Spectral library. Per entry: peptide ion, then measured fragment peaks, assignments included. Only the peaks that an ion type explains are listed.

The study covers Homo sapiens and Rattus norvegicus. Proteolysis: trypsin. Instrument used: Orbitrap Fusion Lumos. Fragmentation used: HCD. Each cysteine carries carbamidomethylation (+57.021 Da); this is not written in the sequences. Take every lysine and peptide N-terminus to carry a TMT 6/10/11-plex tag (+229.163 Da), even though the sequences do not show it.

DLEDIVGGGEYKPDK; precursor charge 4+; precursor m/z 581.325
<pre>
- (102.06,3%) = imm E
- (136.08,8%) = imm Y
- (157.10,2%) = VG internal
- (187.07,3%) = GE internal
- (230.17,37%) = whole tag
- (294.68,2%) = y3²⁺
- (301.12,2%) = GGGE internal
- (345.20,7%) = b1
- (376.28,27%) = y1
- (430.29,2%) = a2
- (458.28,7%) = b2
- (473.31,4%) = y4²⁺
- (491.31,3%) = y2
- (521.33,3%) = YK internal
- (554.85,7%) = y5²⁺
- (559.33,2%) = a3
- (587.33,9%) = b3
- (588.36,25%) = y3
- (647.88,4%) = y7²⁺
- (676.39,8%) = y8²⁺
- (702.36,100%) = b4
- (704.90,37%) = y9²⁺
- (754.43,7%) = y10²⁺
- (787.45,4%) = a5
- (815.44,28%) = b5
- (914.51,2%) = b6
</pre>
Chance of being right: 99%